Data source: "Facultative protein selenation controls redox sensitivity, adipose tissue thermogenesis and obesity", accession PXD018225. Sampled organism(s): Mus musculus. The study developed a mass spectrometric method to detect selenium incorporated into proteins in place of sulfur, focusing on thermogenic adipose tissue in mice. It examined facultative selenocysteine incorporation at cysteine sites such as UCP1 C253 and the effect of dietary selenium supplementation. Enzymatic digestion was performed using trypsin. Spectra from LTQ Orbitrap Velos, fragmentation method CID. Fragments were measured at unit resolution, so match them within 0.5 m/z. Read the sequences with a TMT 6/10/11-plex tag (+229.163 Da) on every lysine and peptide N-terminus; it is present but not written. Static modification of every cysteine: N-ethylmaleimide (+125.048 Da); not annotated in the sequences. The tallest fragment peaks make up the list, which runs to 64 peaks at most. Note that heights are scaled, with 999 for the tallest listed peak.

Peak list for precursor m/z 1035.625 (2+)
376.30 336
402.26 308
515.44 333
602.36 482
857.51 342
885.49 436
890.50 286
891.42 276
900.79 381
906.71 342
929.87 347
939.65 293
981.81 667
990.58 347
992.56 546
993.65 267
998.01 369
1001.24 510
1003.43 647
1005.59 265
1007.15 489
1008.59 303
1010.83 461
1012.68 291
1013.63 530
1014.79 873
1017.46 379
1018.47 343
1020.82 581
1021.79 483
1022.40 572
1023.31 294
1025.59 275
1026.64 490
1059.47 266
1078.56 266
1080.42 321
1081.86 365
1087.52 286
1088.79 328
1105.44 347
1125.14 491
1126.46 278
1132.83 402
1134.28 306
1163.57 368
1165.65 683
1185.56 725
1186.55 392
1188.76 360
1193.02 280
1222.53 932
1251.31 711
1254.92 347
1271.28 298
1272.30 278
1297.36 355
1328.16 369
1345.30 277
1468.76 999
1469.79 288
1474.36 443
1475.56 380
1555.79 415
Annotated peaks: 376.30 -> y(1) +K | 602.36 -> y(3) +LL | 1088.79 -> y(8) | 1185.56 -> y(9) +P | 1468.76 -> y(11) +PW | 1555.79 -> y(12) +S | 402.26 -> b(2) +AT | 885.49 -> b(6) or y(14)++ | 1026.64 -> prec-H2O++ | 1186.55 -> y(9) M+1 | 1469.79 -> y(11) M+1
Sequence: ATISPWPGTTLNLLK, probability 98%
PTMs: only the fixed ones | Molecular formula: C91[13C]8H162N20[15N]2O25 | Theoretical neutral mass: 2069.2291 Da | Backbone bonds with an ion: 7 of 14 | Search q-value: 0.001 | Source protein: Nitric oxide-associated protein 1 (Noa1, Q9JJG9) | Location: 377-391 | Protein's organism: Mus musculus | Precursor neutral mass: 2069.235 Da | Order not fixed by the main ion series: A1-T2, P5-W6, G8-N12